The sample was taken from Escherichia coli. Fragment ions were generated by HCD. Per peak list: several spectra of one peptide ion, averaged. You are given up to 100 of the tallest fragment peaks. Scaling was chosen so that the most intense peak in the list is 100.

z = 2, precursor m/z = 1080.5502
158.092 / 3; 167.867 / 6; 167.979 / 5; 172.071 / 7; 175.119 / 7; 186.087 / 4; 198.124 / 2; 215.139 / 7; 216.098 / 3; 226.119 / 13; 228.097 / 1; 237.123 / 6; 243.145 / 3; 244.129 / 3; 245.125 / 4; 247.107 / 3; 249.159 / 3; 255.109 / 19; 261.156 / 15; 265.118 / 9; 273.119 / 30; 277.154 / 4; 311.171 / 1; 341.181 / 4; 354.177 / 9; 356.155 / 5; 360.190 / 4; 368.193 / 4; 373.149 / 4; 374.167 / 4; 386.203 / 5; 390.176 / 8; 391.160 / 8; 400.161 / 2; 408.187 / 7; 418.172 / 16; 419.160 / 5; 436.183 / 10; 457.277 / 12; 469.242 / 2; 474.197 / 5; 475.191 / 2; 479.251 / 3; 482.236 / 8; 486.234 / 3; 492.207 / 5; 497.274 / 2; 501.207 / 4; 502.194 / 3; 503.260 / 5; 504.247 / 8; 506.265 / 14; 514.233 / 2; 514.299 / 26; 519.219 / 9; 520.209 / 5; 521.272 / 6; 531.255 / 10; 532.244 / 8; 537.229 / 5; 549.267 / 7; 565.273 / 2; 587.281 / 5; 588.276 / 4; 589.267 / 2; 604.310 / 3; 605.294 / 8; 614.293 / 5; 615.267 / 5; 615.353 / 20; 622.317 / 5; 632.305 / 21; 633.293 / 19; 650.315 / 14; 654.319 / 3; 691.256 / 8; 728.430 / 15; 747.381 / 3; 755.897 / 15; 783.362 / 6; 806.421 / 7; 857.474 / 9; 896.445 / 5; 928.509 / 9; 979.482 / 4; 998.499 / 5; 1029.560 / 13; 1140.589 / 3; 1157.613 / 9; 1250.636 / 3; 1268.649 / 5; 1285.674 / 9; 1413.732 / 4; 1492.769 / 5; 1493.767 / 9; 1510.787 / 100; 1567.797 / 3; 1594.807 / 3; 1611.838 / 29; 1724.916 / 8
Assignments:
y2: 261.16
y4: 457.28
y5: 514.30
y7: 728.43
y8: 857.47
y9: 928.51
y10: 1029.56
y11: 1157.61
y12: 1285.67
y13: 1413.73
y14: 1510.79
y14++: 755.90
y15: 1611.84
y15++: 806.42
y16: 1724.92
b2: 172.07
b3: 273.12
b4: 436.18
b5: 549.27
b6: 650.32
y2-H2O: 243.15
y2-NH3: 244.13
y5-NH3: 497.27
y11-NH3: 1140.59
y12-NH3: 1268.65
y14-H2O: 1492.77
y14-NH3: 1493.77
y15-NH3: 1594.81
b3-H2O: 255.11
b4-H2O: 418.17
b4-NH3: 419.16
b5-H2O: 531.26
b5-NH3: 532.24
b6-H2O: 632.31
b6-NH3: 633.29
a3: 245.13
a4: 408.19
a5: 521.27
a6: 622.32
int(PQ-CO): 198.12
int(LT): 215.14
int(NT): 216.10
int(PQ): 226.12
int(TY-CO): 237.12
int(TY-H2O): 247.11
int(YL-CO): 249.16
int(TY): 265.12
int(YL): 277.15
int(PVN): 311.17
int(PQQ): 354.18
int(GPVN): 368.19
int(TYLT): 479.25
int(PQQQ): 482.24
int(QQQT): 486.23
int(PQQQTA): 654.32
Top hit: GNTYLTPQQQTAELTGPVNK, probability 0.99
Molecular formula: C93H150N26O33
Calculated monoisotopic mass: 2159.0859 Da
Explained intensity: 72%
Cleavages seen: 15 of 19
Source protein: Taurine-binding periplasmic protein (tauA, Q47537)